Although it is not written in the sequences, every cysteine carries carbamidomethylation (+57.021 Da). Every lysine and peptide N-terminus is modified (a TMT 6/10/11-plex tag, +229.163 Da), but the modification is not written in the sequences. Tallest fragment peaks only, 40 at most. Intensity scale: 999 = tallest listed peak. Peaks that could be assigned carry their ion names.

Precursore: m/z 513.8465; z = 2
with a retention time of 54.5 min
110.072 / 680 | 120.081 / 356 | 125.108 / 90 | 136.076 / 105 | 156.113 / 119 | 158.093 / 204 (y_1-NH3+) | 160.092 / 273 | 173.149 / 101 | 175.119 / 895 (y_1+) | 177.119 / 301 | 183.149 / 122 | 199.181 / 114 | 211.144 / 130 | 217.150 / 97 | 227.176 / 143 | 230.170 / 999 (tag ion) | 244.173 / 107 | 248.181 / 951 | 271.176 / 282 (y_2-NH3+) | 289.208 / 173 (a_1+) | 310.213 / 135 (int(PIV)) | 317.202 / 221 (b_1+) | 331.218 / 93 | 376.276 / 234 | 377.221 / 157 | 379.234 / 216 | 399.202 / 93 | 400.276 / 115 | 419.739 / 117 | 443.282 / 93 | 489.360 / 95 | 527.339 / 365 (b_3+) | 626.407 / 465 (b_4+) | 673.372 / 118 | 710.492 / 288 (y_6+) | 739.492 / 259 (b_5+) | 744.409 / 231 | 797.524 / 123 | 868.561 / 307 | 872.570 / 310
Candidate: SPIVLLR - very strong, 99%
Chemical formula: C45[13C]4H88N11[15N]O11 | Intensity explained: 42% | Observed mass: 1025.678 Da | Order not fixed by the main ion series: P2-I3

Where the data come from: The sample was taken from Synechococcus elongatus PCC 7942 = FACHB-805. Sample details: strain: PCC 7942; method: TMT labelling, nanoLC-MS/MS Q Exactive HF-X, HCD DDA; mixed conditions: uninduced, 2 h induced, 4 h induced degron system (3 replicates each). Peptides were produced with trypsin as the protease.